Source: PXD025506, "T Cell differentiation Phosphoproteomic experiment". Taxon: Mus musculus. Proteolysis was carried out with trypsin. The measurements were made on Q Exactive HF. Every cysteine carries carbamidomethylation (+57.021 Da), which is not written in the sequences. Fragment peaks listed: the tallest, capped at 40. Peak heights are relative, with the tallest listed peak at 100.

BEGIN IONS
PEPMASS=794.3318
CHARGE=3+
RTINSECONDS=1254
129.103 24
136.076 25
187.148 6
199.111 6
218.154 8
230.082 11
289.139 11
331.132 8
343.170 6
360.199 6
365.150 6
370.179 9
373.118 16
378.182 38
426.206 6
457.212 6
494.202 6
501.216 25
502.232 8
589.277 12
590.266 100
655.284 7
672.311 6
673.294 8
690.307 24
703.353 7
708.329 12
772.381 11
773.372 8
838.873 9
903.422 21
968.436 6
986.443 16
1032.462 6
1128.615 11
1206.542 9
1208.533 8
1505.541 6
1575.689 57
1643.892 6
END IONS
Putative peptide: GGDYTLTPGSQSSEMS(+79.97)LPDCKA, high, 85% / anything else, very low, 15%
Modified residues: phosphorylation on S16 | Chemical formula: C94H150N25O41PS2 | Theoretical neutral mass: 2379.9600 Da | Share of listed intensity explained: 70% | From protein: H-2 class I histocompatibility antigen, D-K alpha chain (H2-D1, P14426)
Peaks accounted for: 218.154 [y2], 378.182 [y3], 590.266 [y5], 703.353 [y6], 230.082 [b3], 494.202 [b5], 708.329 [b7], 343.170 [y6-H2O++], 772.381 [y7-H3PO4], 903.422 [y8-H3PO4], 1032.462 [y9-H3PO4], 1206.542 [y11-H3PO4], 1575.689 [y15-H3PO4], 838.873 [y16-H3PO4++], 589.277 [b6-H2O], 690.307 [b7-H2O], 199.111 [int TP], 370.179 [int PGSQ], 457.212 [int PGSQS], 501.216 [int PDCK], 136.076 [immonium Y]